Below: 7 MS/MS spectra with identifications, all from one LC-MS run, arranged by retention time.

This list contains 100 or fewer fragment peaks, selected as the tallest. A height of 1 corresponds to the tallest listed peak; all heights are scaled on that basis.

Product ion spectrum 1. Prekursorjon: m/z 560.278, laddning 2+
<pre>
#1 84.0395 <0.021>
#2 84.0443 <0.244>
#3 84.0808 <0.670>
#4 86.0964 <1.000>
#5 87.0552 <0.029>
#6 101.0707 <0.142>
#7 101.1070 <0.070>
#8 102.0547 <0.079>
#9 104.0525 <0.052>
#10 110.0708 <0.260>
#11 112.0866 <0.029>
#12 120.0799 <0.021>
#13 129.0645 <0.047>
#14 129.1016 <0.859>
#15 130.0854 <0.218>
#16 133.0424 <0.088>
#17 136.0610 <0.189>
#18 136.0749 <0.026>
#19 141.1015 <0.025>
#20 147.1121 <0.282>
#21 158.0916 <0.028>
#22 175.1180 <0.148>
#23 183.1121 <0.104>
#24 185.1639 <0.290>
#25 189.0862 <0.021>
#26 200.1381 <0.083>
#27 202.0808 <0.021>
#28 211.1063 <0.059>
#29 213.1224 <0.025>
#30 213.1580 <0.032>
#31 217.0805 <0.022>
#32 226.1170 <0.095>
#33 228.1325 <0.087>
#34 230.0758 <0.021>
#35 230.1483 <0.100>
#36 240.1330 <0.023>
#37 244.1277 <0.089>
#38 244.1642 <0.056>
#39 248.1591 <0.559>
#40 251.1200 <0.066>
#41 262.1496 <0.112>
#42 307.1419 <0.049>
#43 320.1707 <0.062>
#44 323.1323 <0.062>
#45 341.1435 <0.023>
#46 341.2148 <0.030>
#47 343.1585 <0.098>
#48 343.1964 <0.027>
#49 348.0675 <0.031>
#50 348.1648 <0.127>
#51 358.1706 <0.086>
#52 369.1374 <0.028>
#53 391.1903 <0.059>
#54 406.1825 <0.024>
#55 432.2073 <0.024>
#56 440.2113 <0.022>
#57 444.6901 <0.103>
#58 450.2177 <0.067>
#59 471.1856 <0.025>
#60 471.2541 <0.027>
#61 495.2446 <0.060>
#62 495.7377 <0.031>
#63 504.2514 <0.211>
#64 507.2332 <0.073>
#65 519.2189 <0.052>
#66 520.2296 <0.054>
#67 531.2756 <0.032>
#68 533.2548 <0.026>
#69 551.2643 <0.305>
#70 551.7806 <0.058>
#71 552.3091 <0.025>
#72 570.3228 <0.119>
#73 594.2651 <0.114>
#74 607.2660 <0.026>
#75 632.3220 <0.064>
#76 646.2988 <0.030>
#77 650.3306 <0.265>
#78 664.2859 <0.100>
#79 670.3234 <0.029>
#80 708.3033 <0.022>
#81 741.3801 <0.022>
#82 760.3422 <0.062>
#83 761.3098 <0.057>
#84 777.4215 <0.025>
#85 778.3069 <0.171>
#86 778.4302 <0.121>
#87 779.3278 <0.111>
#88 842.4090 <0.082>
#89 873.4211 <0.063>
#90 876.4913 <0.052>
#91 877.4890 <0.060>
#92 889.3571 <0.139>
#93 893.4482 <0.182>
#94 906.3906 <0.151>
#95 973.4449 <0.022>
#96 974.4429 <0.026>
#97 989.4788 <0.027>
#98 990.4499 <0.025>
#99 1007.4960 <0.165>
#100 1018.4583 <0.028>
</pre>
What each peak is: y1 +R 175.1180 | y2 +S 262.1496 | y3 +E 391.1903 | y4 +E 520.2296 | y5 +S 607.2660 | y6 +G 664.2859 | y8 +QN 906.3906 | b2 +VI 213.1580 | b3 +Q 341.2148 | y1-NH3 158.0916 | y7-NH3 761.3098 | y8-NH3 889.3571 | y8-H2O 2+ 444.6901 | b5-NH3 495.2446 | a2 185.1639 | parent-NH3 2+ 551.2643 | immonium E-H2O 84.0443 | immonium L/I 86.0964 | immonium N 87.0552 | immonium Q 101.0707 | immonium E 102.0547 | immonium R-NH3 112.0866
Potential peptides:
- VIQNGSEESR picked at isotope +1, very strong, 98%
Protein match: B30.2/SPRY domain-containing protein (MEDL_60654, A0A8S3UXC0)
Precursor neutral mass: 1118.541 Da (M+1 peak)

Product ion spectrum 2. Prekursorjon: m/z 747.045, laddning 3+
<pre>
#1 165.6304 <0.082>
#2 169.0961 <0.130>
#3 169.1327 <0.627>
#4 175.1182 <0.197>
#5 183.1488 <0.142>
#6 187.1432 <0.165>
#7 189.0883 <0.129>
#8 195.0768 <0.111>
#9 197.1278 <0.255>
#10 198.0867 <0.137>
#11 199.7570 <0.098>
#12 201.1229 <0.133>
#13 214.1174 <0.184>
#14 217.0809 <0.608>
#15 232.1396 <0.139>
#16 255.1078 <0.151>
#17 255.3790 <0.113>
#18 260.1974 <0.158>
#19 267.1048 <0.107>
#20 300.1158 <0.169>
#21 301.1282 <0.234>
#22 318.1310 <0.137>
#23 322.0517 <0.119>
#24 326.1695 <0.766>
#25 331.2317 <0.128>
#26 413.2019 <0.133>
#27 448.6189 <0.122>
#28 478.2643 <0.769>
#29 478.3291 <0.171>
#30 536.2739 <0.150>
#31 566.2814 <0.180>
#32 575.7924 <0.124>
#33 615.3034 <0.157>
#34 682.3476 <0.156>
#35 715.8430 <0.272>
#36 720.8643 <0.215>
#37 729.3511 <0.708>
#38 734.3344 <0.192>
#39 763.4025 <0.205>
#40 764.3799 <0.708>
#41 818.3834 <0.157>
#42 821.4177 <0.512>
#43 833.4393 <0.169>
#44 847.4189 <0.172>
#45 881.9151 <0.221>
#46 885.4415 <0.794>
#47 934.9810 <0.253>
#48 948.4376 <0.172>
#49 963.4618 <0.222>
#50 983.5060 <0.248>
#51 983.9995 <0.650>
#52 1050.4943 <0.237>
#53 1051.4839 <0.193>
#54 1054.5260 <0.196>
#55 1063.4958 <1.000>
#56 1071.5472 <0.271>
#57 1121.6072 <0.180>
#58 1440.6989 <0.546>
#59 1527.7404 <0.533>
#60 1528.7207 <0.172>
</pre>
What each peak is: y4 478.2643 | y12 1440.6989 | y12 2+ 720.8643 | y13 +S 1527.7404 | y13 2+ 764.3799 | y15 2+ +EI 885.4415 | y16 2+ +V 934.9810 | y17 2+ +P 983.5060 | b3-H2O 255.1078 | int(PVE) 326.1695 | y17 2+ 13C 983.9995
Potential peptides:
- GSQPVEISPIEQSHRDPAYK picked at isotope +1, strong, 90%
Protein match: DNAI2 (MEDL_60548, A0A8S3V3F2)
Precursor neutral mass: 2238.113 Da (M+1 peak)

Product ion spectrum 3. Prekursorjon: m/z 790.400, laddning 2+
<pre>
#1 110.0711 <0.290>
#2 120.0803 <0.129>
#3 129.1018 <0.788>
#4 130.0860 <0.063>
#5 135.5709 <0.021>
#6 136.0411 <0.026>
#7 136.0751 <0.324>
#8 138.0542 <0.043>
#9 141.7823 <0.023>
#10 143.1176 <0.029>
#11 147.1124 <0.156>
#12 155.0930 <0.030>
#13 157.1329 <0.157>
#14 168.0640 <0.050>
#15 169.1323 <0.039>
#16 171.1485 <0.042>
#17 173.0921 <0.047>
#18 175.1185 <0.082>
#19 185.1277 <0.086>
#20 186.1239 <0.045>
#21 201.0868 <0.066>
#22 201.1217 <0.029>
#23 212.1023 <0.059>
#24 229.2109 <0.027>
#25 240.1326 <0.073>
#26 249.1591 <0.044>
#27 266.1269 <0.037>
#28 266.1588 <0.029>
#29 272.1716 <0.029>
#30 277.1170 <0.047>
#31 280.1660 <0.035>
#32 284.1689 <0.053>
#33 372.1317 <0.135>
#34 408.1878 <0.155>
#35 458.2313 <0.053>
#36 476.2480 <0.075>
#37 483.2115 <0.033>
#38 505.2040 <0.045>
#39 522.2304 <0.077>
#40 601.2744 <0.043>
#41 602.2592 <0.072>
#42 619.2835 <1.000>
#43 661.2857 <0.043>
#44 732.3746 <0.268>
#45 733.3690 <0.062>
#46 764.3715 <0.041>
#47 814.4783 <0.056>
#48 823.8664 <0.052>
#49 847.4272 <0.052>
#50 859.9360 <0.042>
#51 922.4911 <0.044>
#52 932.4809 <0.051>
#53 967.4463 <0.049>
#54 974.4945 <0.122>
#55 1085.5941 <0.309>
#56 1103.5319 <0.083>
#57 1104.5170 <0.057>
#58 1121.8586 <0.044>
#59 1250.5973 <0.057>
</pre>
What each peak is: y1 +K 147.1124 | y3 +C(+57.02)T 408.1878 | y4 +N 522.2304 | y5 +P 619.2835 | y6 +I 732.3746 | y8 +EI 974.4945 | y9 +E 1103.5319 | y10 +F 1250.5973 | b2 +AE 201.0868 | b4 +KF 476.2480 | b7 +EEI 847.4272 | y1-H2O 129.1018 | y1-NH3 130.0860 | y4-NH3 505.2040 | y5-H2O 601.2744 | y5-NH3 602.2592 | b4-H2O 458.2313 | a2 173.0921 | int(PN) 212.1023 | int(FE) 277.1170 | int(PNC(+57.02)) 372.1317 | immonium F 120.0803
Potential peptides:
- AEKFEEIIPNC(+57.02)TK picked at isotope +1, very strong, 99%
Protein match: TOM70 (MEDL_47691, A0A8S3TN41)
Precursor neutral mass: 1578.785 Da (M+1 peak)

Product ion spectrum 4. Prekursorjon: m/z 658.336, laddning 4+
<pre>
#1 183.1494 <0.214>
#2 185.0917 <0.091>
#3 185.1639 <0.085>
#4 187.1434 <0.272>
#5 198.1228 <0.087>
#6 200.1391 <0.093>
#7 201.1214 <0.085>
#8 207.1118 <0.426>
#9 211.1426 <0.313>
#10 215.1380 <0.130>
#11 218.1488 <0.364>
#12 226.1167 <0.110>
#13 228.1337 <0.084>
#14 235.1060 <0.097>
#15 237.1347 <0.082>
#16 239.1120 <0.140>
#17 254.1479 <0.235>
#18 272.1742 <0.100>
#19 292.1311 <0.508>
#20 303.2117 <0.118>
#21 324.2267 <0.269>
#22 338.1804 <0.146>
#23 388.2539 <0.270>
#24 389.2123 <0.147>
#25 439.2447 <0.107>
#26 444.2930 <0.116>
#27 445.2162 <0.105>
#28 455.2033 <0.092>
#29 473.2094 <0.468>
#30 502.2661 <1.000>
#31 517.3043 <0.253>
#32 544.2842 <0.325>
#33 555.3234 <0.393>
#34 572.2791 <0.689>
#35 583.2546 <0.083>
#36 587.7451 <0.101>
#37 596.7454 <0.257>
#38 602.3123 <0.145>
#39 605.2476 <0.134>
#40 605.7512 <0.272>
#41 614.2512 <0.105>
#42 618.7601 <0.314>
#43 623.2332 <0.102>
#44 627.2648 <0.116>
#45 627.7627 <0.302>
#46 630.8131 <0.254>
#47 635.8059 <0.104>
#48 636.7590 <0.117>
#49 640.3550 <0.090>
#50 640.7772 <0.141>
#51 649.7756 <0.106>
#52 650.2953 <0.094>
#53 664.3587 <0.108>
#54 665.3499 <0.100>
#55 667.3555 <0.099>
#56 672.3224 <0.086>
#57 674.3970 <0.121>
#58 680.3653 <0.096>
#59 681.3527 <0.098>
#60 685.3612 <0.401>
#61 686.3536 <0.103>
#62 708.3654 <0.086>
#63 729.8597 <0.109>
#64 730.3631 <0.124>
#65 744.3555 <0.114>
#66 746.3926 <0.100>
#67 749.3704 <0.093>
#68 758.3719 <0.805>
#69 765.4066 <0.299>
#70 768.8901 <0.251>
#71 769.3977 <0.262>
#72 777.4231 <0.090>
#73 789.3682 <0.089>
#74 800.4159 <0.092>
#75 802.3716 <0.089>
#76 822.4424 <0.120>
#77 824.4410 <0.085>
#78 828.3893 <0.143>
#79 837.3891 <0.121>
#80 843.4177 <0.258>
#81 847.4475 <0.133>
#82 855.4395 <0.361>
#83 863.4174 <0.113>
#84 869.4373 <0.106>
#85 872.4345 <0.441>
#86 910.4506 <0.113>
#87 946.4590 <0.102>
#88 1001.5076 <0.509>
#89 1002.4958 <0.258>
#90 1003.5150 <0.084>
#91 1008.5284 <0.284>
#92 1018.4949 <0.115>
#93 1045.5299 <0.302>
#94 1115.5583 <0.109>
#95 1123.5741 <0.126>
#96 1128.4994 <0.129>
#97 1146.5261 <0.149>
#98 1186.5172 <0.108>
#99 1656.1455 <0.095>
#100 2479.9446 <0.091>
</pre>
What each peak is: y2 +AK 218.1488 | y4 +GI 388.2539 | y5 +E 517.3043 | y6 +F 664.3587 | y7 +T 765.4066 | y9 +DK 1008.5284 | y10 +D 1123.5741 | y11 2+ +H 630.8131 | y13 2+ +PT 729.8597 | y14 2+ +G 758.3719 | y16 2+ +GI 843.4177 | b2 +SF 235.1060 | b4 +TH 473.2094 | b5 +V 572.2791 | b6 +I 685.3612 | b10 1001.5076 | y2-H2O 200.1391 | y2-NH3 201.1214 | y12-H2O 2+ 672.3224 | y14-H2O 2+ 749.3704 | y17-NH3 2+ 863.4174 | b4-H2O 455.2033 | b6-H2O 667.3555 | b8-H2O 869.4373 | a2 207.1118 | a4 445.2162 | a5 544.2842 | int(GGI) 228.1337 | int(THV) 338.1804 | y13 2+ 13C 730.3631
Potential peptides:
- SFTHVITTGGIGPTHDDKTFEGIAK picked at isotope +1, very strong, 99%
Precursor neutral mass: 2629.315 Da (M+1 peak)

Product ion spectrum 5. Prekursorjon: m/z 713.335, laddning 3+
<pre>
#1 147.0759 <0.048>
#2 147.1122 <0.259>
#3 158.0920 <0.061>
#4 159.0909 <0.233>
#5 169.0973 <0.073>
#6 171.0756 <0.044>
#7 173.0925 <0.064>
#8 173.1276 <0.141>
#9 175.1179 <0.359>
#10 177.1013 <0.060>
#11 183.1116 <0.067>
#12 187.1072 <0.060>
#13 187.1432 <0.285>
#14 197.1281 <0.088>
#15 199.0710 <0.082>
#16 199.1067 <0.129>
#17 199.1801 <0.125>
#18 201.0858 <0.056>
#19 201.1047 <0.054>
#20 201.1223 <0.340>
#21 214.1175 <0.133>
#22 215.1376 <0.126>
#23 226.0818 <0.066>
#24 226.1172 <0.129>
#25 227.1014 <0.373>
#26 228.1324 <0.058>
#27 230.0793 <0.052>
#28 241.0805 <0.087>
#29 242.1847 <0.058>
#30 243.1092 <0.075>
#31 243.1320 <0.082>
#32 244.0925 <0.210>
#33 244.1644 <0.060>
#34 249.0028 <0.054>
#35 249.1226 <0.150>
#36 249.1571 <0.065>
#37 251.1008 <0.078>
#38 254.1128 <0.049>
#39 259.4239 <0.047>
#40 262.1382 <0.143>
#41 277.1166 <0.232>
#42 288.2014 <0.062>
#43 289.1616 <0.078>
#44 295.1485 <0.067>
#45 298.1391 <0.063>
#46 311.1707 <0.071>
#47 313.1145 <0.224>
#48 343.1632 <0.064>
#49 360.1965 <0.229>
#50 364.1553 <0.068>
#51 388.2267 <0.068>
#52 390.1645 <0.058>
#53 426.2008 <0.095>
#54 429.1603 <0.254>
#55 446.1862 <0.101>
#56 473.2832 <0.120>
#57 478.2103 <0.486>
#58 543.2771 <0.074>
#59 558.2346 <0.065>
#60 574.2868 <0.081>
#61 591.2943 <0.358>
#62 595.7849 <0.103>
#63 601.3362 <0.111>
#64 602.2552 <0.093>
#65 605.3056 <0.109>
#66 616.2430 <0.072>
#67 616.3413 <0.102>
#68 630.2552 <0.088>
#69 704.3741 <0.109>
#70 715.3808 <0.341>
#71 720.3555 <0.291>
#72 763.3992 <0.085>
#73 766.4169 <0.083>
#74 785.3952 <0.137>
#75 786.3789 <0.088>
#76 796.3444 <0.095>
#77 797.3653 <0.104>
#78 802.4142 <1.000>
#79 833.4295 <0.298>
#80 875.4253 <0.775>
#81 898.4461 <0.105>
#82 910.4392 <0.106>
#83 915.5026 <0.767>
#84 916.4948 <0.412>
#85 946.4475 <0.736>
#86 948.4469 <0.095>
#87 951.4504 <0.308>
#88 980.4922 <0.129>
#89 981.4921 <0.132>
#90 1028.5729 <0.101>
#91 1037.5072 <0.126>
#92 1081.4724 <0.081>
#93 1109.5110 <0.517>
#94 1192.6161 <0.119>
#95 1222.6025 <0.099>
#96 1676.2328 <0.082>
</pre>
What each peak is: y1 +K 147.1122 | y2 +D 262.1382 | y4 +SE 478.2103 | y5 +I 591.2943 | y6 +I 704.3741 | y7 +E 833.4295 | y8 +F 980.4922 | y9 +G 1037.5072 | y14 2+ 797.3653 | b2 +VN 214.1175 | b3 +E 343.1632 | b5 +SL 543.2771 | y10-H2O 2+ 574.2868 | b10-H2O 1081.4724 | y8 13C 981.4921
Potential peptides:
- VNESLPESDQGFEIISEDK picked at isotope +2, strong, 95%
- VNESLPESDQ(+0.98)GFEIISEDK picked at isotope +1, very weak, 5%
The 1 Da shift has two readings: isotope or deamidation.
Protein match: SMP-LTD domain-containing protein (MEDL_28915, A0A8S3SA73)
Precursor neutral mass: 2136.983 Da (M+2 peak)

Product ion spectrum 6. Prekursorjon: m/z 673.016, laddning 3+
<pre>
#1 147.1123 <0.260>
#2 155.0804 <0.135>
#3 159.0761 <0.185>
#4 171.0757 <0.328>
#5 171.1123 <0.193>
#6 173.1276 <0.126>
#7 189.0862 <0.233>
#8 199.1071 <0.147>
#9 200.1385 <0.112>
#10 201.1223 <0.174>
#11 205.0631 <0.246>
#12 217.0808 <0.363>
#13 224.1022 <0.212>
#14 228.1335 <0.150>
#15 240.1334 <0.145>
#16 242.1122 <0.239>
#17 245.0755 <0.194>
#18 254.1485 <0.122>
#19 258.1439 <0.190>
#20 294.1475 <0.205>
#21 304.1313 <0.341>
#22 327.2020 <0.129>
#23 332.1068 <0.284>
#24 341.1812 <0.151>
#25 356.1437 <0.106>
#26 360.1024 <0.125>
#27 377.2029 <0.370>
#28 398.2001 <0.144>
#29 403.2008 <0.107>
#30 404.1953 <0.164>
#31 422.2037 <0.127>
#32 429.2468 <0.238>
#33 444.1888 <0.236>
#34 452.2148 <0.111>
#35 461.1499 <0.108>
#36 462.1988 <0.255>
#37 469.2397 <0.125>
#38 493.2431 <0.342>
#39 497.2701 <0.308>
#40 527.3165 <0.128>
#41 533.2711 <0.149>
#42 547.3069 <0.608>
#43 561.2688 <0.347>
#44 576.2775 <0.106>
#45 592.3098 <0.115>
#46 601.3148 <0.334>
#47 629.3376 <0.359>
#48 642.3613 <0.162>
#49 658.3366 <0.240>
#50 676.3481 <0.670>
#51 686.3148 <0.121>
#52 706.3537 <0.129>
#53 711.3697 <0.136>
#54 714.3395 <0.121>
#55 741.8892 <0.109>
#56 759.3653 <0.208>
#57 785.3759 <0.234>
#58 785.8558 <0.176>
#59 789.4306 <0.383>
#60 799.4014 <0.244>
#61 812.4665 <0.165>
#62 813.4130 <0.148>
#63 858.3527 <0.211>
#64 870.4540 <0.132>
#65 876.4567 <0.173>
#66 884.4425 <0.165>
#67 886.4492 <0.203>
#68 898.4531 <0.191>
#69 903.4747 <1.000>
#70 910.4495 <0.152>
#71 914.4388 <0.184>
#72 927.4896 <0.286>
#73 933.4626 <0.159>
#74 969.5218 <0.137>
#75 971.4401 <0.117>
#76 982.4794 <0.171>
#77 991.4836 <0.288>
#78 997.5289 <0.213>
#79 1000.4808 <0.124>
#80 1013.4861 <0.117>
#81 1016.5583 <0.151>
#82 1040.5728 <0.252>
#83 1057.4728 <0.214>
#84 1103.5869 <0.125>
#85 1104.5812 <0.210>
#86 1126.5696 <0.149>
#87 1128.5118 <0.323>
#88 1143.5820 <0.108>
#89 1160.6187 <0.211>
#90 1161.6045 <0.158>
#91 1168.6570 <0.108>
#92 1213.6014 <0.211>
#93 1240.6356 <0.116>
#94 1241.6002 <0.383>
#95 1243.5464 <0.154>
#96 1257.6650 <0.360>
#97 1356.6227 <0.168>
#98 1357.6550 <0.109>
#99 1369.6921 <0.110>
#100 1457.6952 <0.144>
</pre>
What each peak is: y1 +K 147.1123 | y3 +TE 377.2029 | y5 +GL 547.3069 | y6 +E 676.3481 | y7 +L 789.4306 | y8 +N 903.4747 | y9 +I 1016.5583 | y10 +S 1103.5869 | y11 +G 1160.6187 | y12 +P 1257.6650 | y12 2+ 629.3376 | b2 +SA 159.0761 | b3 +V 258.1439 | b5 +GM(+15.99) 462.1988 | b6 +V 561.2688 | b8 +PT 759.3653 | b11 +PGS 1000.4808 | y6-H2O 658.3366 | y8-NH3 886.4492 | y11-NH3 1143.5820 | y12-NH3 1240.6356 | b3-H2O 240.1334 | b5-CH4SO 398.2001 | b5-H2O 444.1888 | b6-CH4SO 497.2701 | a6 533.2711 | int(PGS-H2O) 224.1022 | int(AVG) 228.1335 | int(PGS) 242.1122 | int(VGM(+15.99)) 304.1313 | int(VGM(+15.99)V) 403.2008 | int(PGSIN) 469.2397 | y10 13C 1104.5812
Potential peptides:
- SAVGM(+15.99)VPTPGSINLEGLTEK picked at isotope +1, very strong, 99%
Protein match: phosphoenolpyruvate carboxykinase (GTP) (MEDL_62346, A0A8S3VAP4)
Precursor neutral mass: 2016.026 Da (M+1 peak)

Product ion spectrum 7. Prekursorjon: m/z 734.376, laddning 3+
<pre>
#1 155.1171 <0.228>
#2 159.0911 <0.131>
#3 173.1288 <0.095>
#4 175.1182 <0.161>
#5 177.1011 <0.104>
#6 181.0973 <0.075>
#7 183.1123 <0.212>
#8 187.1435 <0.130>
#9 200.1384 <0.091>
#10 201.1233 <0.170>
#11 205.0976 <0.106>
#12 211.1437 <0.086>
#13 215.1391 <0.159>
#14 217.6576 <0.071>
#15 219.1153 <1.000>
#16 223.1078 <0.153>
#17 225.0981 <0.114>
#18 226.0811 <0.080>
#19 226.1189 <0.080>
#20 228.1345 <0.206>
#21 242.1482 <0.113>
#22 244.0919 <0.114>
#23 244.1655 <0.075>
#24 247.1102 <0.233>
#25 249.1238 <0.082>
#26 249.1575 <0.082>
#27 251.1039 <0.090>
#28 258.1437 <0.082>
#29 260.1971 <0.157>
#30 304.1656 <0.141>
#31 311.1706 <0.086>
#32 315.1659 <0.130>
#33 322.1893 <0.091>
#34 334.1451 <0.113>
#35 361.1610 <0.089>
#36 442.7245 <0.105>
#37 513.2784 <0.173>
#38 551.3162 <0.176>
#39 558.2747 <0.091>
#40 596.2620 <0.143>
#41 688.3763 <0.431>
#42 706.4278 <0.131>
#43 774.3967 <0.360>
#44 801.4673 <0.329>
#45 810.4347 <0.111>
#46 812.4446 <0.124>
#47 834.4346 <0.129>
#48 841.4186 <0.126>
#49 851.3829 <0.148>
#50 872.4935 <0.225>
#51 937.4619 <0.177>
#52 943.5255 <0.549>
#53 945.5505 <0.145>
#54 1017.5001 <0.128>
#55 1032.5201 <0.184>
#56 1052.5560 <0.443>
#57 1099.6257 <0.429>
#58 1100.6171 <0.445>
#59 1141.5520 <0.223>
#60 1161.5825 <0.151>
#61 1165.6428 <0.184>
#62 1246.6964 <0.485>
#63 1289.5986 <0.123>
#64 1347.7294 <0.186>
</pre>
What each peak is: y2 +KL 260.1971 | y5 +SGF 551.3162 | y6 +H 688.3763 | y7 +I 801.4673 | y8 +A 872.4935 | y9 +A 943.5255 | y11 +GV 1099.6257 | y12 +F 1246.6964 | y13 +T 1347.7294 | b2 +M(+15.99)V 247.1102 | b3 +S 334.1451 | b2-CH4SO 183.1123 | a2 219.1153 | int(GVA) 228.1345 | int(VAA) 242.1482 | int(FGV) 304.1656 | int(AIH) 322.1893
Potential peptides:
- M(+15.99)VSYENLTFGVAAIHSGFKL picked at isotope +1, very strong, 98%
Precursor neutral mass: 2200.106 Da (M+1 peak)

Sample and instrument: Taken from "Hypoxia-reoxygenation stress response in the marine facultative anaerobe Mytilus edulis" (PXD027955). The sample under study is from Mytilus edulis. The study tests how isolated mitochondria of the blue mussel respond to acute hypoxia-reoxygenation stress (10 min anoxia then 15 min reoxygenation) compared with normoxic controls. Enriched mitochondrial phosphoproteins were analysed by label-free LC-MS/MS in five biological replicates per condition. Digestive gland mitochondria; Pro-Q Diamond phosphoprotein enrichment; short SDS-PAGE, in-gel reduction, alkylation, trypsin digestion, StageTip cleanup; nano-LC reversed phase ESI-MS/MS on Q Exactive Plus, label-free. Recorded for this sample: material: digestive gland mitochondria; extract: phosphoprotein enrichment; treatment: normoxic control. The sample was digested using trypsin.